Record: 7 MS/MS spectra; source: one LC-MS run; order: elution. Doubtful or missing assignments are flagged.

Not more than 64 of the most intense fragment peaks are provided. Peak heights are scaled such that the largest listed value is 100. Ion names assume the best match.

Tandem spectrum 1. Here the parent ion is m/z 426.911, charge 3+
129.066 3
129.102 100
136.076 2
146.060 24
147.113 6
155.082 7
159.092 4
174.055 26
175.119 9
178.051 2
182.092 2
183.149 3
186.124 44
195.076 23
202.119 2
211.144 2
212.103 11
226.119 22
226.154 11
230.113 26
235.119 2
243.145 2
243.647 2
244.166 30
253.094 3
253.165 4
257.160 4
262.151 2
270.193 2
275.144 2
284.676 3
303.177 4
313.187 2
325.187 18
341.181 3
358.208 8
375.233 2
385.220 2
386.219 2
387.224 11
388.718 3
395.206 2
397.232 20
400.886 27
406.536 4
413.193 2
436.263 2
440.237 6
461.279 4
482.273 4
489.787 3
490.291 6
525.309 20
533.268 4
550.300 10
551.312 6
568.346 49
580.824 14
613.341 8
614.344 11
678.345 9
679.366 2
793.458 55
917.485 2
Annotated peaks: 147.11 [y1]; 244.17 [y2]; 358.21 [y3]; 568.35 [y5]; 284.68 [y5(2+)]; 793.46 [y7]; 397.23 [y7(2+)]; 461.28 [y8(2+)]; 489.79 [y9(2+)]; 525.31 [y10(2+)]; 230.11 [b2]; 129.10 [y1-18]; 226.15 [y2-18]; 341.18 [y3-17]; 388.72 [y7-17(2+)]; 580.82 [y11-17(2+)]; 212.10 [b2-18]; 202.12 [a2]; 257.16 [internal-AGK]; 325.19 [internal-PLN]; 385.22 [internal-QAGK]; 550.30 [internal-PQPLN]
Suggested sequence: TQAGKPQPLNPK
Estimated probability: 99%
Mods: none
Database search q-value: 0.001
Taxon: Bos taurus
Neutral mass: 1277.711 Da

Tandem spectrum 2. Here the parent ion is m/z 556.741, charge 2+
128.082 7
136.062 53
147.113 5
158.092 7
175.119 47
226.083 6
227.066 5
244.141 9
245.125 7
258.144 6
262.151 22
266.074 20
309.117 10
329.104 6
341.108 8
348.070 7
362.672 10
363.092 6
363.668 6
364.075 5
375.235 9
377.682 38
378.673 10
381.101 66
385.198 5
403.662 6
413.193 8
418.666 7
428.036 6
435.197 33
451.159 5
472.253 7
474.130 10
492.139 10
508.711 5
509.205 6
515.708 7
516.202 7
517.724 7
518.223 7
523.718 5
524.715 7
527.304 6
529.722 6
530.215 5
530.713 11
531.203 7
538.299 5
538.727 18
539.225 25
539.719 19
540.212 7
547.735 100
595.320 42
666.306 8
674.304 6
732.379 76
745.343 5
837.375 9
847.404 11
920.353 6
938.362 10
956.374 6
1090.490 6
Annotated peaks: 175.12 [y1]; 262.15 [y2]; 375.24 [y3]; 538.30 [y4]; 595.32 [y5]; 732.38 [y6]; 847.40 [y7]; 266.07 [b2]; 381.10 [b3]; 938.36 [b8]; 158.09 [y1-17]; 244.14 [y2-18]; 245.13 [y2-17]; 363.09 [b3-18]; 364.08 [b3-17]; 920.35 [b8-18]; 547.74 [parent-18(2+)]
Suggested sequence: QDDHGYISR + a sodium ion in place of a proton (+21.982 Da) (site open)
Estimated probability: 90%
Taxon: Bos taurus
Neutral mass: 1111.467 Da

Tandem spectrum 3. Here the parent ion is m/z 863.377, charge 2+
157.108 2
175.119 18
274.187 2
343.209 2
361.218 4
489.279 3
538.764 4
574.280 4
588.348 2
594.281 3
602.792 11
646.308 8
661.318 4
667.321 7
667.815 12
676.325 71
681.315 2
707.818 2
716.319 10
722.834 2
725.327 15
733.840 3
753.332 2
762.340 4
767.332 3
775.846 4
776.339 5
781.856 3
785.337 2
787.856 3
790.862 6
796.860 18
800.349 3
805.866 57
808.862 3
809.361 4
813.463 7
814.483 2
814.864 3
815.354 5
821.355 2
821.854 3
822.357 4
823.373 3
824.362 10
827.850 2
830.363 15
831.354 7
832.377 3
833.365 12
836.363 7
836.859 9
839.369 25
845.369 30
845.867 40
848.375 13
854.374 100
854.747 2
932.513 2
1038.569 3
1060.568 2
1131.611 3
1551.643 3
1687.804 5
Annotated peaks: none made
Suggested sequence: unidentified
Neutral mass: 1724.739 Da

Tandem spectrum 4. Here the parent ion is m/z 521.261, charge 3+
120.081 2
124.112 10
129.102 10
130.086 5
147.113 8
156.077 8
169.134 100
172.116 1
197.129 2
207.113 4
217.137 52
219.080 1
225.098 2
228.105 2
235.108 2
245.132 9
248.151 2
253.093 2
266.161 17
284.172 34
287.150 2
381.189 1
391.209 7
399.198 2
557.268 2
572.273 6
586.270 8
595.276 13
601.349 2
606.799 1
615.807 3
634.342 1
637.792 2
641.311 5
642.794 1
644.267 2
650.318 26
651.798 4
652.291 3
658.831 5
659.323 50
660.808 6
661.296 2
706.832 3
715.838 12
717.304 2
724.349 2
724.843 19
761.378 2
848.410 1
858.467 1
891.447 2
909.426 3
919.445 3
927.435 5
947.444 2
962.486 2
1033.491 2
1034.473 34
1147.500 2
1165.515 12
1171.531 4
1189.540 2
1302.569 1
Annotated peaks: 147.11 [y1]; 284.17 [y2]; 399.20 [y3]; 557.27 [y5]; 717.30 [y6]; 927.44 [y8]; 615.81 [y10(2+)]; 659.32 [y11(2+)]; 724.84 [y12(2+)]; 245.13 [b2]; 129.10 [y1-18]; 130.09 [y1-17]; 266.16 [y2-18]; 381.19 [y3-18]; 909.43 [y8-18]; 606.80 [y10-18(2+)]; 650.32 [y11-18(2+)]; 715.84 [y12-18(2+)]; 217.14 [a2]; 207.11 [internal-SF-28]; 219.08 [internal-MS]; 225.10 [internal-N[Deamidated]H-28]; 235.11 [internal-SF]; 253.09 [internal-N[Deamidated]H]; 391.21 [internal-SFR]; 644.27 [internal-PIC[Carbamidomethyl]SAN[Deamidated]]; 120.08 [F immonium]
Suggested sequence: LMSFRPIC[Carbamidomethyl]SAN[Deamidated]HK
Estimated probability: 99%
Mods: carbamidomethylation on C8 and deamidation on N11
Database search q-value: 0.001
Taxon: Bos taurus
Neutral mass: 1560.761 Da

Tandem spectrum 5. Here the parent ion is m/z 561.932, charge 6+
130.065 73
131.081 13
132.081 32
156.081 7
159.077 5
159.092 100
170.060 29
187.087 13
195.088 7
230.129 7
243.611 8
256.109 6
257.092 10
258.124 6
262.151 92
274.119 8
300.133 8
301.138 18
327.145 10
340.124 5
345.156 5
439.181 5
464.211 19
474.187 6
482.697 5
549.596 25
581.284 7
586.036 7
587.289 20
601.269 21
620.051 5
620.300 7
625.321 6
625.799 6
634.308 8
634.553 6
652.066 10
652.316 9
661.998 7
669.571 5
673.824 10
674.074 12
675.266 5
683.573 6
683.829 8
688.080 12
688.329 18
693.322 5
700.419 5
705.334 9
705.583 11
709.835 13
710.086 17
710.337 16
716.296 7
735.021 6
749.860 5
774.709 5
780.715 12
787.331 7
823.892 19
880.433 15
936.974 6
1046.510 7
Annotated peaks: 262.15 [y2]; 464.21 [y4]; 601.27 [y5]; 301.14 [y5(2+)]; 716.30 [y6]; 787.33 [y7]; 474.19 [y8(2+)]; 823.89 [y14(2+)]; 549.60 [y14(3+)]; 880.43 [y15(2+)]; 587.29 [y15(3+)]; 936.97 [y16(2+)]; 735.02 [y19(3+)]; 780.72 [y20(3+)]; 274.12 [b2]; 345.16 [b3]; 256.11 [b2-18]; 327.15 [b3-18]; 131.08 [internal-SA-28]; 159.08 [internal-SA]; 195.09 [internal-GH]; 230.13 [internal-AW-28]; 258.12 [internal-AW]; 340.12 [internal-HSD]; 159.09 [W immonium]
Suggested sequence: WSAWSGSAGHHSDQLLSFRPVLC[Carbamidomethyl]AN[Deamidated]HSDSR
Estimated probability: 90%
Mods: carbamidomethylation on C23 and deamidation on N25
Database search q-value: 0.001
Taxon: Bos taurus
Neutral mass: 3365.548 Da

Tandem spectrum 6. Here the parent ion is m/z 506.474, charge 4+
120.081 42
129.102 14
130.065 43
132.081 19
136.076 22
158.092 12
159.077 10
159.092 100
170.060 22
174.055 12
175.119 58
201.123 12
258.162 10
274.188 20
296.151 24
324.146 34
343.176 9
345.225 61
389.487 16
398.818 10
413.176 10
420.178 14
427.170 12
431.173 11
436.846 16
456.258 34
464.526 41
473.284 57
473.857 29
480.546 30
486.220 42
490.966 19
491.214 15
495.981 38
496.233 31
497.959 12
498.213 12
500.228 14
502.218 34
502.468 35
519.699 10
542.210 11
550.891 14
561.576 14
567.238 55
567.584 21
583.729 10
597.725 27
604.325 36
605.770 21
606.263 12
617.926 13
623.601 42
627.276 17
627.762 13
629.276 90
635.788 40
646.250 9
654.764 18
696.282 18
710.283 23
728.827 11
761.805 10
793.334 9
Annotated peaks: none made
Suggested sequence: unknown
Neutral mass: 2021.867 Da

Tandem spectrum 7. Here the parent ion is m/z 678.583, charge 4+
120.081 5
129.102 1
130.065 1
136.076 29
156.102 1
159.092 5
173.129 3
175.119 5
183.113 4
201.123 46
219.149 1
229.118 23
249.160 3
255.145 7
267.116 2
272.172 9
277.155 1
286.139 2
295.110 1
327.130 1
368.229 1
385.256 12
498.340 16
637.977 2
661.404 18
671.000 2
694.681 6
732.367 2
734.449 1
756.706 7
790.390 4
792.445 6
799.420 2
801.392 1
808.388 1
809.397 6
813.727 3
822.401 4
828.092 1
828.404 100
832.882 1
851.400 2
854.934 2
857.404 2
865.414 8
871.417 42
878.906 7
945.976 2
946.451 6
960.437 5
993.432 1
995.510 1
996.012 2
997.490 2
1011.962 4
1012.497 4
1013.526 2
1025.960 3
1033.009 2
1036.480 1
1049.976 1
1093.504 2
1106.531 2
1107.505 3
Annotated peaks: 175.12 [y1]; 272.17 [y2]; 385.26 [y3]; 498.34 [y4]; 661.40 [y5]; 792.45 [y6]; 799.42 [y13(2+)]; 637.98 [y15(3+)]; 671.00 [y16(3+)]; 694.68 [y17(3+)]; 756.71 [y18(3+)]; 790.39 [y19(3+)]; 809.40 [y20(3+)]; 828.40 [y21(3+)]; 871.42 [y22(3+)]; 229.12 [b2]; 286.14 [b3]; 878.91 [b16(2+)]; 960.44 [b17(2+)]; 1025.96 [b18(2+)]; 255.15 [y2-17]; 368.23 [y3-17]; 995.51 [y8-17]; 997.49 [y16-17(2+)]; 1033.01 [y17-17(2+)]; 201.12 [a2]; 249.16 [internal-YI-28]; 267.12 [internal-YM-28]; 277.16 [internal-YI]; 295.11 [internal-YM]; 120.08 [F immonium]; 136.08 [Y immonium]; 159.09 [W immonium]
Suggested sequence: VEGGTWAVYERPNFAGYMYILPR with a sodium ion in place of a proton (+21.982 Da) (unlocalised)
Estimated probability: 90%
Taxon: Bos taurus
Neutral mass: 2710.303 Da

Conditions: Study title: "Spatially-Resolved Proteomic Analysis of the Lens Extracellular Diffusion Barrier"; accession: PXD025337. The biological source of the sample is Bos taurus. Experimental condition: material: lens cortex (laser capture microdissected). For digestion, trypsin was used. MS instrument: Q Exactive Plus | fragmentation: HCD.